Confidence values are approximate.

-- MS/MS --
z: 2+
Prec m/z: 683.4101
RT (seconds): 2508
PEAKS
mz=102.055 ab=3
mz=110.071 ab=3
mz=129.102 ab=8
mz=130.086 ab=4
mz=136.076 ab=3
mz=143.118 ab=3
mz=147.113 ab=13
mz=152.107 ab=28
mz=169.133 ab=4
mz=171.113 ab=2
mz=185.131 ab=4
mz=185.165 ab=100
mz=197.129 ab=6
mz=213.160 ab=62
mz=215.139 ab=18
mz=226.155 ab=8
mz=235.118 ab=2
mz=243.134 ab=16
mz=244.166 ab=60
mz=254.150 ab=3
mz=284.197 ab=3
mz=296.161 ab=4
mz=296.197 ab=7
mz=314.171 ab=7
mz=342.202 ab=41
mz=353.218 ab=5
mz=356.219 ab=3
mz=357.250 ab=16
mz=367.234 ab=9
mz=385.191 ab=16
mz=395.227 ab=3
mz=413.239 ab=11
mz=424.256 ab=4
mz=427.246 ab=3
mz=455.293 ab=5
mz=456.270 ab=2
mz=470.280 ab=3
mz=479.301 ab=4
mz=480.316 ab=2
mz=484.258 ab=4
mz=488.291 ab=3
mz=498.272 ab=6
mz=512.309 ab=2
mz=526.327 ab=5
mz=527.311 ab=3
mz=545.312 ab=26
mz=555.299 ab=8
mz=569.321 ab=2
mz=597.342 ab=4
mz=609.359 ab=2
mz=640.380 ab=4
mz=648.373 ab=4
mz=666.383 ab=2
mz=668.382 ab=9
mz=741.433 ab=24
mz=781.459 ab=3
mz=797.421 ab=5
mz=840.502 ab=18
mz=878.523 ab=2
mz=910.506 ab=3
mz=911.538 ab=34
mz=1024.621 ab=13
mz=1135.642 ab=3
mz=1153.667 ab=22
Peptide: VIEIAVK(+68.03)GMLPK
Probability: 99%
Chemical formula: C64H112N14O16S | Calculated monoisotopic mass: 1364.8101 Da | Protein match: Large ribosomal subunit protein uL13 (rplM, P0AA12) | Precursor neutral mass: 1364.806 Da
What each peak is: 102.06 (Imm-E), 129.10 (y1-H2O), 130.09 (y1-NH3), 143.12 (AV-CO internal), 147.11 (y1), 171.11 (AV internal), 185.17 (a2), 213.16 (b2), 215.14 (IE-CO internal), 226.16 (y2-H2O), 243.13 (IE internal), 244.17 (y2), 254.15 (K(+68.03)G internal), 284.20 (IAV internal), 296.16 (EIA-H2O internal), 296.20 (VK(+68.03) internal), 314.17 (EIA internal), 342.20 (b3), 353.22 (VK(+68.03)G internal), 356.22 (IEI internal), 357.25 (y3), 367.23 (AVK(+68.03) internal), 385.19 (K(+68.03)GM internal), 413.24 (EIAV internal), 424.26 (AVK(+68.03)G internal), 456.27 (y8²⁺), 470.28 (y4-H2O), 480.32 (IAVK(+68.03) internal), 484.26 (VK(+68.03)GM internal), 488.29 (y4), 498.27 (K(+68.03)GML internal), 526.33 (b5), 545.31 (y5), 741.43 (y6), 840.50 (y7), 911.54 (y8), 1024.62 (y9), 1153.67 (y10)

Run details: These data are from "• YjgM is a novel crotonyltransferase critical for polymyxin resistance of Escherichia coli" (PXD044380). This sample is of Escherichia coli origin. Whole-cell protein digested with trypsin; crotonyl-lysine peptides enriched with anti-crotonyl resin; nanoLC on a 15 cm C18 column with a 40 min gradient; NSI Q Exactive Plus MS/MS. Enzyme: trypsin. Fragmentation mode: HCD.